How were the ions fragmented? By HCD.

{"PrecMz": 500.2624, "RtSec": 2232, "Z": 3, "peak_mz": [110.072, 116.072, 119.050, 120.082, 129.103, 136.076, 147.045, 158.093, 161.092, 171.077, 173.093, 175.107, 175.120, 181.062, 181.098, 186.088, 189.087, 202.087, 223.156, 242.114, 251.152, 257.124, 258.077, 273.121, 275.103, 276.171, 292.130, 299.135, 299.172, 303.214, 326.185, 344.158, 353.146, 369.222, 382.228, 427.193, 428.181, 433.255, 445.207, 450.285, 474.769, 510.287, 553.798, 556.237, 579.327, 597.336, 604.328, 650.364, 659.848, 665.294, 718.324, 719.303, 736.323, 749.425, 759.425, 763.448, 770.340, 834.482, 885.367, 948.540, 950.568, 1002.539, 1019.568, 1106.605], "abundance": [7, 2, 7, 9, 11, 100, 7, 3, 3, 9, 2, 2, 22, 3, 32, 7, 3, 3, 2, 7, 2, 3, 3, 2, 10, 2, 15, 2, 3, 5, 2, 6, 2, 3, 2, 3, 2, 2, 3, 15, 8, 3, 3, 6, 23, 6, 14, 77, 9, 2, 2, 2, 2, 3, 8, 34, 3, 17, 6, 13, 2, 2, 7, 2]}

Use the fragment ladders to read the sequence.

Given a precursor m/z of 500.2624 and a charge of 3+, the neutral mass equals 1497.765 Da.

y series, C-terminal end first, starting from the mass of water plus a proton (19.018):
y1 175.120: +156.102 = R
y2 303.214: +128.094 = K
y3 450.285: +147.071 = F
y4 579.327: +129.042 = E
y5 650.364: +71.037 = A
y6 763.448: +113.084 = L/I
y7 834.482: +71.034 = A
y9 1019.568: +185.086 = possibly A + N, or G + Q
y10 1106.605: +87.037 = S
Delta (MH+ - last y): 392.17 = an open gap

For the b series, read from the N-terminus and start from a proton (1.007):
b2 292.130: +291.123 = possibly Q + Y
b 665.294: +373.164 = an open gap
b 736.323: +71.029 = A

The complement of y 1106.605 lies 101.04 from b 292.130: T

Sequence with mass gaps: [291.123 Da]TS[185.086 Da]ALAEFKR. Leu and Ile weigh the same, so both are written L.

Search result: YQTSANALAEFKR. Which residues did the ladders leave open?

YQ accounts for the 291.123 gap (calc. 291.122).
AN accounts for the 185.086 gap (calc. 185.080).
Whole peptide: calculated 1497.758 Da, measured 1497.765.

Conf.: near certain
Annotation: 175.120 [y1+] | 303.214 [y2+] | 450.285 [y3+] | 579.327 [y4+] | 650.364 [y5+] | 763.448 [y6+] | 382.228 [y6++] | 834.482 [y7+] | 474.769 [y8++] | 1019.568 [y9+] | 510.287 [y9++] | 1106.605 [y10+] | 553.798 [y10++] | 604.328 [y11++] | 292.130 [b2+] | 665.294 [b6+] | 736.323 [b7+] | 158.093 [y1-NH3+] | 433.255 [y3-NH3+] | 1002.539 [y9-NH3+] | 659.848 [y12-NH3++] | 275.103 [b2-NH3+] | 718.324 [b7-H2O+] | 719.303 [b7-NH3+] | 161.092 [int TS-CO] | 171.077 [int TS-H2O] | 186.088 [int AN] | 189.087 [int TS] | 257.124 [int ANA] | 273.121 [int SAN] | 276.171 [int FK] | 299.172 [int NAL] | 344.158 [int SANA] | 120.082 [F immonium] | 136.076 [Y immonium]